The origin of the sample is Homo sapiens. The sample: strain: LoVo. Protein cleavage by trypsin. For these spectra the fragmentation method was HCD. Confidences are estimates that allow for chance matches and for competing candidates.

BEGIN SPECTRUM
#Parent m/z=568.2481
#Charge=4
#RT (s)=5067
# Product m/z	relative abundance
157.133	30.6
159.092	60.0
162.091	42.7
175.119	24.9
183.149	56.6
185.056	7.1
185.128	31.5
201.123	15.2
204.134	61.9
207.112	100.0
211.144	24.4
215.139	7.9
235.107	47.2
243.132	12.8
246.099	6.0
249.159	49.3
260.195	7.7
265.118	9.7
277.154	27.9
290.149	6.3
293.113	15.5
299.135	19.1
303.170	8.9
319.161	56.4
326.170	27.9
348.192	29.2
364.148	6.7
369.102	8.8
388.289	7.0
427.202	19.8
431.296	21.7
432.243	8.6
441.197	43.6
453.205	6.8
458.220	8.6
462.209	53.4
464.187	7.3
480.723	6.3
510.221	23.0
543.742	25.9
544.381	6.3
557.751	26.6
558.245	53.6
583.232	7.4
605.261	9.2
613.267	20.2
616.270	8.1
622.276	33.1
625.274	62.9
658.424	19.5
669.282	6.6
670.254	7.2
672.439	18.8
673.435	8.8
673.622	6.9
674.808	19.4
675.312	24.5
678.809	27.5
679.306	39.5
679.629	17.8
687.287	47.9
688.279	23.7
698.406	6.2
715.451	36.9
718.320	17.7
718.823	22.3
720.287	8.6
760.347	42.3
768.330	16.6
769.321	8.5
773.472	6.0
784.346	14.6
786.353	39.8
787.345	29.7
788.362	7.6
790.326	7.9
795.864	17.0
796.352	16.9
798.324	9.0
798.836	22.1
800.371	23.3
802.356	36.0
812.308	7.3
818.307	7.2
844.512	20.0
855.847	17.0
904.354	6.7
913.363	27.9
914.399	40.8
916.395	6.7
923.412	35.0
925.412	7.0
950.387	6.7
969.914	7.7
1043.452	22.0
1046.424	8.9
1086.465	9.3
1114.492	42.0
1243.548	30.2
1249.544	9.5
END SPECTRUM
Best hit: FSPLDDC(+57.02)SVYYHGC(+57.02)HLN(+0.98)GK (99%)
Modified residues: carbamidomethylation on C7, carbamidomethylation on C14 and deamidation on N17
Molecular formula: C99H140N26O32S2
Precursor error: +2.8 ppm
Bonds covered: 13 of 18
Protein: Zinc finger protein castor homolog 1 (CASZ1, Q86V15)
Position in protein: 529-547
Marked peaks:
mz,ion
204.13,y2
319.16,y3
432.24,y4
786.35,y7
923.41,y8
462.21,y8++
1086.47,y9
543.74,y9++
1249.54,y10
625.27,y10++
674.81,y11++
718.32,y12++
855.85,y14++
913.36,y15++
969.91,y16++
235.11,b2
769.32,y7-NH3
904.35,b8-H2O
207.11,a2
326.17,int(PLD)
441.20,int(PLDD)
675.31,y11++ isotope
718.82,y12++ isotope
Another precursor seems to contribute: IAYLEAENLEMHDR, charge 3, m/z 568.61; its peaks: y1 175.12, b2 185.13, b3 348.19, y3 427.20, y4 558.25, y5 687.29, y6 800.37, y8 1043.45, y9 1114.49